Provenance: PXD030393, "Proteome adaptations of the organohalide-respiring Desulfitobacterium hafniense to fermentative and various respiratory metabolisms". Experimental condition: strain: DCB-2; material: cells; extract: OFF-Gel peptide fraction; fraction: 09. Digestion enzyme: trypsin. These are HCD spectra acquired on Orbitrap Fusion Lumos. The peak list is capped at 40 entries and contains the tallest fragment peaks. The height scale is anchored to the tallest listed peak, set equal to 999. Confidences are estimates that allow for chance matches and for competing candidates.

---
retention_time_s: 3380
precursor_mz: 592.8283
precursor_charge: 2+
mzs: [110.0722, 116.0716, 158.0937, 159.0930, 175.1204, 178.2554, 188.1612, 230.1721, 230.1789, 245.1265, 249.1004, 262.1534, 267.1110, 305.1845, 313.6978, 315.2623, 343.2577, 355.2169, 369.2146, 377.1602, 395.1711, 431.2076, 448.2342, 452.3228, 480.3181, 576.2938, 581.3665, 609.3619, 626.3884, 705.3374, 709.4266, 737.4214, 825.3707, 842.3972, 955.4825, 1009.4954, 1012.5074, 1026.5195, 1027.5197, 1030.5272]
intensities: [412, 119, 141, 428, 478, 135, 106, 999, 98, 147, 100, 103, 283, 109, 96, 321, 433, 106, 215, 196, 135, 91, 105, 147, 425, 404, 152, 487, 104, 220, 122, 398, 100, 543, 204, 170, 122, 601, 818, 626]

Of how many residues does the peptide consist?
Residues: 7.

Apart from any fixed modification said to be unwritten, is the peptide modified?
Yep: a TMT 6/10/11-plex tag on the N-terminus.

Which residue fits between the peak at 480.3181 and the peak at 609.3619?
Measured gap 129.0438 versus residue mass 129.0426: a match to glutamate (E).

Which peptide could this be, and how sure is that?
[TMT6plex]-LHEQWSR [99%]

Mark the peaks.
110.0722,immonium H
158.0937,y1-NH3+
159.0930,immonium W
175.1204,y1+
230.1721,cleaved tag
245.1265,y2-NH3+
249.1004,int HE-H2O
262.1534,y2+
267.1110,int HE
315.2623,a1+
343.2577,b1+
369.2146,b4++
377.1602,int HEQ-H2O
395.1711,int HEQ
431.2076,y3-NH3+
448.2342,y3+
452.3228,a2+
480.3181,b2+
576.2938,y4+
581.3665,a3+
609.3619,b3+
705.3374,y5+
709.4266,a4+
737.4214,b4+
825.3707,y6-NH3+
842.3972,y6+

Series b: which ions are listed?
b1, b2, b3 and b4.